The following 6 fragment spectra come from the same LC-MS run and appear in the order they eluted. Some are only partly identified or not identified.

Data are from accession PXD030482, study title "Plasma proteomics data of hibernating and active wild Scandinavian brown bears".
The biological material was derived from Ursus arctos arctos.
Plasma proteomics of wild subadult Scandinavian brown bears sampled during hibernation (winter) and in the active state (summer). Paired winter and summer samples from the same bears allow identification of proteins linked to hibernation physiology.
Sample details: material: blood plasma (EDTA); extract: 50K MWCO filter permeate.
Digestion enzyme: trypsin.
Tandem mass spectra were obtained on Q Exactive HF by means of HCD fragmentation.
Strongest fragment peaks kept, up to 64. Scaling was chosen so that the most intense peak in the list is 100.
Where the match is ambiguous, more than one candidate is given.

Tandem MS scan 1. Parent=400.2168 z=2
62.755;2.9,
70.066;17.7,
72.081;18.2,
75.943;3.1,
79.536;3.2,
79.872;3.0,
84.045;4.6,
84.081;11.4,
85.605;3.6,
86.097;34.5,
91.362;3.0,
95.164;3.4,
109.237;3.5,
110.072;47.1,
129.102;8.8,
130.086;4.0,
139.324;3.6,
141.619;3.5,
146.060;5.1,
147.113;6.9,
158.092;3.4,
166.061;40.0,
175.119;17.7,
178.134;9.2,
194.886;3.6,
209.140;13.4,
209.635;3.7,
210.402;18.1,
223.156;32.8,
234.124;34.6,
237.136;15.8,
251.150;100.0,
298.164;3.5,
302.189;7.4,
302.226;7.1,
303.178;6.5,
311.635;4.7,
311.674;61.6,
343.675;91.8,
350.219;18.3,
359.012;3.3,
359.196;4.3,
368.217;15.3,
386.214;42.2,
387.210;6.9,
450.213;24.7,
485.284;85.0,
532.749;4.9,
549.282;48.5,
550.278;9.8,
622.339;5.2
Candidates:
1. LHVM(ox)AGR | 90%
Modifications: oxidation on M4; Chemical formula: C33H58N12O9S; Bond coverage: 5 of 6
Marked peaks: {"b2": 251.150, "y6++": 343.675, "y5-CH4SO": 485.284, "y6-CH4SO++": 311.674, "y5": 549.282, "H immonium": 110.072, "y4-CH4SO": 386.214, "L/I immonium": 86.097, "a2": 223.156, "y4": 450.213, "b3": 350.219, "V immonium": 72.081, "y1": 175.119, "internal HV": 237.136, "prec-CH4SO++": 368.217, "internal HV-CO": 209.140, "b5-H2O": 550.278, "y3": 303.178, "y6-CH4SO": 622.339, "y1-NH3": 158.092}

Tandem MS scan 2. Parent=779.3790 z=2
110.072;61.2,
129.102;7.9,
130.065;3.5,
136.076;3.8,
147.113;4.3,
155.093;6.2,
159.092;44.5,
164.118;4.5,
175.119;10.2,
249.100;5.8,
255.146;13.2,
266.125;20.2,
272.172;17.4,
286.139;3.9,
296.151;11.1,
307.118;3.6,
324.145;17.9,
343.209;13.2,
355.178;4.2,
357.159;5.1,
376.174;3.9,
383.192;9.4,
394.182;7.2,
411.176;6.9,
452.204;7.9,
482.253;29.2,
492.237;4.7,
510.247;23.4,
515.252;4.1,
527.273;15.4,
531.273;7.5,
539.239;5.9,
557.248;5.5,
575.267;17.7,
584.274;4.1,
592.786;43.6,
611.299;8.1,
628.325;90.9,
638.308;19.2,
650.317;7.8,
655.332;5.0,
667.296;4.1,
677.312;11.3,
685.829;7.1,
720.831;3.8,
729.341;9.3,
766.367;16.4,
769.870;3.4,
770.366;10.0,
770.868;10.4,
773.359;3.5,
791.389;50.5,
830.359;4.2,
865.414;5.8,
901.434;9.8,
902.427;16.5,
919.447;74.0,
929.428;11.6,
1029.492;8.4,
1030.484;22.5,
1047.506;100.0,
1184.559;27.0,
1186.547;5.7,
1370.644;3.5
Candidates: unassigned

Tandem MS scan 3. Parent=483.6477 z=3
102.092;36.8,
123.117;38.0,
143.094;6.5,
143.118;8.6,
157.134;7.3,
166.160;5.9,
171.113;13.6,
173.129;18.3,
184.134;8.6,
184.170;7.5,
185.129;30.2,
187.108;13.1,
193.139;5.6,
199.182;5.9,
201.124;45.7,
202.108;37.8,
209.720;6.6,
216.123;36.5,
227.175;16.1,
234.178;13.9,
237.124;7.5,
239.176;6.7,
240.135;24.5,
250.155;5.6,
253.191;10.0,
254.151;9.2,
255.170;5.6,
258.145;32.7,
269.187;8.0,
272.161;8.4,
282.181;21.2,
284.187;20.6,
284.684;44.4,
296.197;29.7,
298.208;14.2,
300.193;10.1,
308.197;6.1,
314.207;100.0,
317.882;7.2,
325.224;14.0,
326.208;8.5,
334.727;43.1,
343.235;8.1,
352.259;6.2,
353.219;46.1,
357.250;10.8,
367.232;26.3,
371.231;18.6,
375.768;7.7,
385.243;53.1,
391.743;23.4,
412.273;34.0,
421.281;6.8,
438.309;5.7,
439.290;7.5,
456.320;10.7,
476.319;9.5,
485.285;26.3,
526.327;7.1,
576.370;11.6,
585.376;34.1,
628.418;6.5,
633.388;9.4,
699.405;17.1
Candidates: none found

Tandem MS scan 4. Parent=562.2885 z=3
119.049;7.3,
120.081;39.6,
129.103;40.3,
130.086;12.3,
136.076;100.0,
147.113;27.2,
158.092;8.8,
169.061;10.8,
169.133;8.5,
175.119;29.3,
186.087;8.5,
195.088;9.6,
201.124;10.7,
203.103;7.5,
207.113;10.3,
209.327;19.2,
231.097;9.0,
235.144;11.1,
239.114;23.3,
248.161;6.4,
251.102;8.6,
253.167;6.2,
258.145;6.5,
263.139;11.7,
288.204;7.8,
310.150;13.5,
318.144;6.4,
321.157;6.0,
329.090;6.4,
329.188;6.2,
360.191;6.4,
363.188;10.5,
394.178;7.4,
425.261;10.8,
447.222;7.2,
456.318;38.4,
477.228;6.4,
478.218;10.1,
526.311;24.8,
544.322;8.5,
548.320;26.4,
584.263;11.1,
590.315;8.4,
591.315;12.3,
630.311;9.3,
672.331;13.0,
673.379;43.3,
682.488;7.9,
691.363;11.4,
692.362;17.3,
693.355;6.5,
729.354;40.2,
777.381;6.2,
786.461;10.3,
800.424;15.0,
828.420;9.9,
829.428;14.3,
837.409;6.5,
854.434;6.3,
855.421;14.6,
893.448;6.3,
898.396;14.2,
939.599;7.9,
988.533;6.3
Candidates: no confident match

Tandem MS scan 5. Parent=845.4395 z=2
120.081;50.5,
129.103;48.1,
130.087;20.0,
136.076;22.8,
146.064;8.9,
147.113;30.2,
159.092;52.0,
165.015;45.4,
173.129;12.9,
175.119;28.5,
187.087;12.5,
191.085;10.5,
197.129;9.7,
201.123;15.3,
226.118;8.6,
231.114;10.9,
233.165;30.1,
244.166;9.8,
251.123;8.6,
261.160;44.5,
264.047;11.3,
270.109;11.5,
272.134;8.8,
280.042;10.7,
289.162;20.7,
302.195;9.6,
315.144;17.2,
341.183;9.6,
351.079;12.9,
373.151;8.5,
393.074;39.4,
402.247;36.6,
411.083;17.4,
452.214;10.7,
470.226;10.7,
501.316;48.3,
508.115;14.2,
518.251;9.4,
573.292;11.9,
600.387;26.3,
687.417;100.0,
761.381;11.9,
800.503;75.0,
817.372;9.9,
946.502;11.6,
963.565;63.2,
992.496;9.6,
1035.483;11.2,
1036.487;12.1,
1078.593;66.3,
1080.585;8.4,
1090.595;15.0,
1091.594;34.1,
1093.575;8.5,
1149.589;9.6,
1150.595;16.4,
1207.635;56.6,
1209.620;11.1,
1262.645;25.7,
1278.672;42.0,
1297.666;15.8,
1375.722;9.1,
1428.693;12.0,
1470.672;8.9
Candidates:
1. GAWLGNVQQEFEALK | 30%
Marked peaks: {"W immonium": 159.092, "F immonium": 120.081, "y1-H2O": 129.103, "y9": 1091.594, "y1": 147.113, "y11": 1262.645, "y1-NH3": 130.087, "b3": 315.144, "y8": 992.496, "y12": 1375.722}

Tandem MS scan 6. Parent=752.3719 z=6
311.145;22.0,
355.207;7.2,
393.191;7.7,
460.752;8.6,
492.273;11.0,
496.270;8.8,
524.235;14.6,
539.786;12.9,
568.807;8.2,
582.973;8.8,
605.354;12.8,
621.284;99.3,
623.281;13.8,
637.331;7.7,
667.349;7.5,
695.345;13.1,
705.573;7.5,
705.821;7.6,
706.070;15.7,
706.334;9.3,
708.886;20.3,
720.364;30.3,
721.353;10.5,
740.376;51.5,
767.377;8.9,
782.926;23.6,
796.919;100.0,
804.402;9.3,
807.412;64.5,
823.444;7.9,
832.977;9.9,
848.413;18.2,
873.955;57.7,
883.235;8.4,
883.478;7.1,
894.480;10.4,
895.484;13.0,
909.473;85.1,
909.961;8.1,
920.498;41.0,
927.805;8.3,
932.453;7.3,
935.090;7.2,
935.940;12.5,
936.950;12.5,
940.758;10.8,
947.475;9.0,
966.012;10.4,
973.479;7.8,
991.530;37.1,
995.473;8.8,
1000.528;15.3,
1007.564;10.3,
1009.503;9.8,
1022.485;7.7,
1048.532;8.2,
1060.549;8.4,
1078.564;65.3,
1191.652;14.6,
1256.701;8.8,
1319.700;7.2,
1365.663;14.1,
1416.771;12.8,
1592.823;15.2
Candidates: not identified
Some peaks fit a peptide that may have been co-isolated: KVADALTTAAGHLDDLPGALSALSDLHAHK (4+, m/z 752.90): y3 355.207, y5 605.354, y7 807.412, y8 920.498, y9 991.530, y10 1078.564, y11 1191.652, y13 1319.700, b16 1592.823